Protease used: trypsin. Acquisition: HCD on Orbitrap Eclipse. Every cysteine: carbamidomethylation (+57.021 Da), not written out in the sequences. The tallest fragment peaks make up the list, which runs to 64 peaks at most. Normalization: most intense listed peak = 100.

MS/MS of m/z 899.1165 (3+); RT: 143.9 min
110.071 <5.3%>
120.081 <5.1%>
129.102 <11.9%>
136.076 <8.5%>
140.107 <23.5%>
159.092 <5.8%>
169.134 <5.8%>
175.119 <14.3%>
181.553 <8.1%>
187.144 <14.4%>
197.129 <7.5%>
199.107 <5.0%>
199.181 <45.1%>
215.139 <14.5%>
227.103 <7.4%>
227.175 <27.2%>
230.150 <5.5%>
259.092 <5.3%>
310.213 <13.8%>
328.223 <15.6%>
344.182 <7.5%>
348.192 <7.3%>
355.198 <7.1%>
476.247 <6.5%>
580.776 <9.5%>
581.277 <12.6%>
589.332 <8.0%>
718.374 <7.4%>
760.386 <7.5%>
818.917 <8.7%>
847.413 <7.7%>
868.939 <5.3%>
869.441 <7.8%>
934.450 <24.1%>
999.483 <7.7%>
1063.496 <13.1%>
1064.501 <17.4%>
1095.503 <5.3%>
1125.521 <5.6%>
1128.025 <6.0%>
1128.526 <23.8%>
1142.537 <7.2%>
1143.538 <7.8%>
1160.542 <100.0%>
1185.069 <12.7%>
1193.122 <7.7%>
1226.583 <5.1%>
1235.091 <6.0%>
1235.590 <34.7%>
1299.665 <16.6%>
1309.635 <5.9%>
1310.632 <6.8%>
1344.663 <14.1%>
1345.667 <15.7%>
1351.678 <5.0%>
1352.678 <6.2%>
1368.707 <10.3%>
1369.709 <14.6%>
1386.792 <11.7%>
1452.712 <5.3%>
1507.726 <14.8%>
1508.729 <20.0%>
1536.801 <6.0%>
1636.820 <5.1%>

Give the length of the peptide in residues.
Its length is 22 residues.

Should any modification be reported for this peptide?
Yes. To report: propionylation on K12.

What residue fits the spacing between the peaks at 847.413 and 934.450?
The match is serine (S): gap 87.037, residue mass 87.032.

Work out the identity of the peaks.
136.076	Imm-Y
175.119	y1
187.144	int IT-CO
197.129	int IT-H2O
199.107	int PE-CO
199.181	a2
215.139	int IT
227.103	int PE
227.175	b2
230.150	int TK
259.092	int EE
310.213	b3-H2O
328.223	b3
344.182	int TLE
348.192	int YK(+56.03)
476.247	y4
580.776	y10++
581.277	y10++ M+1
589.332	y5
718.374	y6
847.413	y7
868.939	y14++
869.441	y14++ M+1
934.450	y8
1063.496	y9
1128.025	y18++
1142.537	y10-H2O
1143.538	y10-H2O M+1
1160.542	y10
1226.583	y20-NH3++
1235.091	y20++
1344.663	y11
1345.667	y11 M+1
1351.678	b11
1352.678	b11 M+1
1507.726	y12
1508.729	y12 M+1

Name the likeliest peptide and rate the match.
* LITLEEEMTKYK(+56.03)PESEELTAER (0.90)

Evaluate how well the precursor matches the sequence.
Calculated m/z: 899.1176; error: -1.2 ppm.

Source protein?
Protein disulfide-isomerase (P4HB, P07237, Homo sapiens), residues 317 to 338.

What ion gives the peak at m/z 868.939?
m/z 868.939 is identified as y14++, representing the last 14 residues (TKYKPESEELTAER), charge 2+.

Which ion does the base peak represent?
It is y10 at m/z 1160.542: the last 10 residues (PESEELTAER), charge 1+.